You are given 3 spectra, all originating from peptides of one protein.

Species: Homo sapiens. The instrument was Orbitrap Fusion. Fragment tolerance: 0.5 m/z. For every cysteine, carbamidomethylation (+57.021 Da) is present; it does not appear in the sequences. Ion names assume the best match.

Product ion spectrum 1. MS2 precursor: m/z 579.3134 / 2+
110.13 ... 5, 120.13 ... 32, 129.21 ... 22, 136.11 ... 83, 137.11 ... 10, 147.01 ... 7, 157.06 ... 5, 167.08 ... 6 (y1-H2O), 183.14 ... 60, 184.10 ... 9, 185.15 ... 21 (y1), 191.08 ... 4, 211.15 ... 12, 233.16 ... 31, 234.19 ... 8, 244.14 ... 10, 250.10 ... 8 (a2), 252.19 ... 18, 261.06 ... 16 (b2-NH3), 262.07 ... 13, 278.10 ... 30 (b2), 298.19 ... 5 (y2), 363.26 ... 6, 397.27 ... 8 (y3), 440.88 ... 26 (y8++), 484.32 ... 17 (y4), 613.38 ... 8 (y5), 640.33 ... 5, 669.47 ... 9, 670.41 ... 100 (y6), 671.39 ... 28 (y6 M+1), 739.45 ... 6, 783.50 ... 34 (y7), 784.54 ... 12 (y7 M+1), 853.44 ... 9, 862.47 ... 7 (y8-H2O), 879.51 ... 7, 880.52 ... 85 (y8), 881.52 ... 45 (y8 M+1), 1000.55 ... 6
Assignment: YNPIGESVLR[Label:13C(6)15N(4)]
How sure: very strong
Next best: none close

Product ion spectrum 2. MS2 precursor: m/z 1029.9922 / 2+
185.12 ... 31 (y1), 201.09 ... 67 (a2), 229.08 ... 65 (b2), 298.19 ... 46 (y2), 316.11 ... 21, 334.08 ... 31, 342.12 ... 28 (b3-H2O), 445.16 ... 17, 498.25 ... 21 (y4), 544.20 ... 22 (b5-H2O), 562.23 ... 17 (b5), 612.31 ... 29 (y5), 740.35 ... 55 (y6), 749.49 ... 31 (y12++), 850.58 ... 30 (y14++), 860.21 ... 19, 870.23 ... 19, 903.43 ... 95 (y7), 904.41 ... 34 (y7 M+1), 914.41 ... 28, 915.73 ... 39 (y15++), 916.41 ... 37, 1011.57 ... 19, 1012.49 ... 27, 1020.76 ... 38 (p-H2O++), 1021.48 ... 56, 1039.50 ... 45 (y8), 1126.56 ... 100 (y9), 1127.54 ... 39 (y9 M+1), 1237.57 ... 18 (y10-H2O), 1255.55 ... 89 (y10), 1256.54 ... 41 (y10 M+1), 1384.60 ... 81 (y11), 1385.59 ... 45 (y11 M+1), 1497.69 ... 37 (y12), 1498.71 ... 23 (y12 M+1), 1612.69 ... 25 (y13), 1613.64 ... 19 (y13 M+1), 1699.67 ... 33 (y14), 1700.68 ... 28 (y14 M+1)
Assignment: EVMSDLEESK[Label:13C(6)15N(2)]YQNAELR[Label:13C(6)15N(4)]
How sure: very strong
Next best: none close

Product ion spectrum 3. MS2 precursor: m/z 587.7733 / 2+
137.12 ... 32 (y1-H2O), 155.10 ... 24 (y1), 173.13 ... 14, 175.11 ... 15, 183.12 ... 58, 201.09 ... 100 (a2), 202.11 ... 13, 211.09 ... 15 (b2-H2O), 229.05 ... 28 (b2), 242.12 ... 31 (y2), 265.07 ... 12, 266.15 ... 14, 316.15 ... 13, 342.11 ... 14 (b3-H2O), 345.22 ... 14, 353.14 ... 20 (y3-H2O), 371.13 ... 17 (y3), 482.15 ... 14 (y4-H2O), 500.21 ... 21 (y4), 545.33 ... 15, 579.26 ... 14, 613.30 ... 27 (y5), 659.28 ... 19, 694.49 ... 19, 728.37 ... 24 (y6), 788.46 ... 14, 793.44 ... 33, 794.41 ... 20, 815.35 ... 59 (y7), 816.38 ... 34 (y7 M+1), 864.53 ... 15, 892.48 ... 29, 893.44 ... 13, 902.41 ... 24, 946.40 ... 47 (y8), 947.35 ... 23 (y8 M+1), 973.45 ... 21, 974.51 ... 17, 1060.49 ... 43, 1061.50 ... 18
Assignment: EVMSDLEESK[Label:13C(6)15N(2)]
How sure: very strong
Next best: none close

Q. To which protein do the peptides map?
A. AMP deaminase 2 (AMPD2, Q01433).

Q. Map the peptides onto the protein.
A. YNPIGESVLR (440-449), EVMSDLEESK (470-479), EVMSDLEESKYQNAELR (470-486).

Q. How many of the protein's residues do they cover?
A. They account for 27 of the protein's 825 residues (3%).